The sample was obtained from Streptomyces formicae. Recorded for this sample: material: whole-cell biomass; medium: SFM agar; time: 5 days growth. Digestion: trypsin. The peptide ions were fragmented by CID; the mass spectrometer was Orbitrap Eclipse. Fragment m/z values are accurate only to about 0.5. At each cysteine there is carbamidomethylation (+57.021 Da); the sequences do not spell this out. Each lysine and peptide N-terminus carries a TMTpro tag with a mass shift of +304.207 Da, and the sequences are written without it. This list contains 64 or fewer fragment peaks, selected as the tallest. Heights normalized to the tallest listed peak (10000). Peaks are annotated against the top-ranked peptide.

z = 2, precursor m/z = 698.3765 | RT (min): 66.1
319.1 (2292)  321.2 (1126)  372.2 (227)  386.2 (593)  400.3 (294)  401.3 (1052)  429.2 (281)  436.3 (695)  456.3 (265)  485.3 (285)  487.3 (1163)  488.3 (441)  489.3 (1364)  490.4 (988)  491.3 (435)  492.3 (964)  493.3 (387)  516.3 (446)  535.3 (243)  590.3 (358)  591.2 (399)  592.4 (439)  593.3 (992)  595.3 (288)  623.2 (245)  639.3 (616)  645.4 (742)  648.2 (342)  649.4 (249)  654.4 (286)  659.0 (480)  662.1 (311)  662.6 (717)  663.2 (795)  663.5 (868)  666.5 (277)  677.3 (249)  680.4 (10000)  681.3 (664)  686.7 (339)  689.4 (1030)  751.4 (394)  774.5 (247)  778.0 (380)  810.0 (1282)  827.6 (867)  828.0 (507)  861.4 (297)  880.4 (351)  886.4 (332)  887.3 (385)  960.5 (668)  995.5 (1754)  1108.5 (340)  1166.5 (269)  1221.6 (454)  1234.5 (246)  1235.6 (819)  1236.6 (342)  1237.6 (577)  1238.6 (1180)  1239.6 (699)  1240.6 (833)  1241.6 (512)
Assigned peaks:
401.3 y3 +LIR
516.3 y4 +D
645.4 y5 +E
774.5 y6 +E
861.4 y7 +S
960.5 y8 +V
436.3 b1 +M
535.3 b2 +V
751.4 b4 +SE
880.4 b5 +E
995.5 b6 +D
1108.5 b7 +L
1221.6 b8 +I
689.4 parent-H2O²⁺
Shortlist:
1) MVSEEDLIR | strong, 90%
Mods: only the fixed ones
Formula: C53[13C]7H103N13[15N]2O20S
Theoretical neutral mass: 1394.7400 Da
Precursor error: -1.1 ppm
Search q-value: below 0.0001